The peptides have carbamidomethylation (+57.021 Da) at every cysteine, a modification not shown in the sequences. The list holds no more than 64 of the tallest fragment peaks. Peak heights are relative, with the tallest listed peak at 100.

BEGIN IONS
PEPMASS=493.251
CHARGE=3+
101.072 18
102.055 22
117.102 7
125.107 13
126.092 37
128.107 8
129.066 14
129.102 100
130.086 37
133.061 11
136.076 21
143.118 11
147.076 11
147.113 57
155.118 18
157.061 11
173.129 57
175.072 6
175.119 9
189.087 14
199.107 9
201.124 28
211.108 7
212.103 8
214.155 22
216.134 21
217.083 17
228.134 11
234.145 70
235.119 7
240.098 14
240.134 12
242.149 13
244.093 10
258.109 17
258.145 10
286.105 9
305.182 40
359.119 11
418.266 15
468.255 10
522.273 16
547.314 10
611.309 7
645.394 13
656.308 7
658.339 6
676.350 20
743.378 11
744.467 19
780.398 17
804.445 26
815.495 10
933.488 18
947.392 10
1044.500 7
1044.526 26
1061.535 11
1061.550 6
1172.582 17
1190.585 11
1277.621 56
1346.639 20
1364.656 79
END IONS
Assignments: 101.072 (imm Q), 102.055 (imm E), 129.102 (y1-H2O), 130.086 (y1-NH3), 147.076 (int. SS-CO), 147.113 (y1), 157.061 (int. SS-H2O), 173.129 (a2), 175.072 (int. SS), 189.087 (int. SE-CO), 201.124 (b2), 216.134 (y2-H2O), 217.083 (int. SE), 234.145 (y2), 240.098 (int. EQ-H2O), 240.134 (int. EK-H2O), 258.109 (int. EQ), 258.145 (int. EK), 305.182 (y3), 418.266 (y4), 522.273 (y9-H2O^2), 547.314 (y5), 658.339 (y6-H2O), 676.350 (y6), 804.445 (y7), 933.488 (y8), 1044.526 (y9-NH3), 1061.550 (y9), 1172.582 (y10-H2O), 1190.585 (y10), 1277.621 (y11), 1346.639 (y12-H2O), 1364.656 (y12)
Sequence: LSSEQEKEEIASK
Estimated probability: 99%
Next best: -
Modifications: none; Molecular formula: C61H104N16O26; Cleavages seen: 12 of 12; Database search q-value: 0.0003; Protein match: Kinesin-like protein KIF20B (KIF20B, Q96Q89); Location: 204-216; Residues the ladder does not order: none

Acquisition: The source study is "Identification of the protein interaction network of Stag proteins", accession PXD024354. Sampled organism(s): Homo sapiens. Conditions of this sample: strain: HCT116 RAD21-mAID-mClover OsTIR1; material: chromatin-bound protein immunoprecipitate. The digest was prepared with trypsin. Data were collected on Q Exactive. Where isotope peaks gave a fragment's charge, it was converted to its singly charged m/z.